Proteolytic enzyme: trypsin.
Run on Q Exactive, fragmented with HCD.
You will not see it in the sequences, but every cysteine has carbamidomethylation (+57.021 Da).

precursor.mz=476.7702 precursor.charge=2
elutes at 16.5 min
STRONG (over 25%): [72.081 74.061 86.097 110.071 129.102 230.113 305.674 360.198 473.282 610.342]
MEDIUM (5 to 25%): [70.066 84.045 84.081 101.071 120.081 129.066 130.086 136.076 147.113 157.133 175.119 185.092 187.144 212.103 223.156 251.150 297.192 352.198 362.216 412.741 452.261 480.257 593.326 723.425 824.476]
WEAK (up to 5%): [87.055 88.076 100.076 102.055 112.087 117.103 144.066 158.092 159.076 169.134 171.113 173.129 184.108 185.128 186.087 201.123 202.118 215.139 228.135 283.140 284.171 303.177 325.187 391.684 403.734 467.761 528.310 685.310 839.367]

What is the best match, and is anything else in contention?
GATIHIGQR - secure, 99%

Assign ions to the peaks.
{"175.119": "y1+", "303.177": "y2+", "360.198": "y3+", "473.282": "y4+", "610.342": "y5+", "305.674": "y5++", "723.425": "y6+", "362.216": "y6++", "824.476": "y7+", "412.741": "y7++", "129.066": "b2+", "230.113": "b3+", "480.257": "b5+", "158.092": "y1-NH3+", "403.734": "y7-H2O++", "212.103": "b3-H2O+", "325.187": "b4-H2O+", "101.071": "a2+", "202.118": "a3+", "452.261": "a5+", "467.761": "precursor-H2O++", "171.113": "internal IG", "186.087": "internal GQ", "187.144": "internal TI-CO", "215.139": "internal TI", "223.156": "internal IH-CO", "251.150": "internal IH", "352.198": "internal TIH", "74.061": "immonium T", "84.045": "immonium Q-NH3", "86.097": "immonium L/I", "110.071": "immonium H", "112.087": "immonium R-NH3"}

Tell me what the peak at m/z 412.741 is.
The signal at m/z 412.741 is annotated y7++: the last 7 residues (TIHIGQR), charge 2+.

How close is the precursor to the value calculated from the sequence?
theoretical_mz=476.7698; error=+0.9 ppm.

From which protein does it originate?
UDP-N-acetylmuramate--L-alanine ligase (murC, E6MGN3, Pseudoramibacter alactolyticus), residues 58 to 66.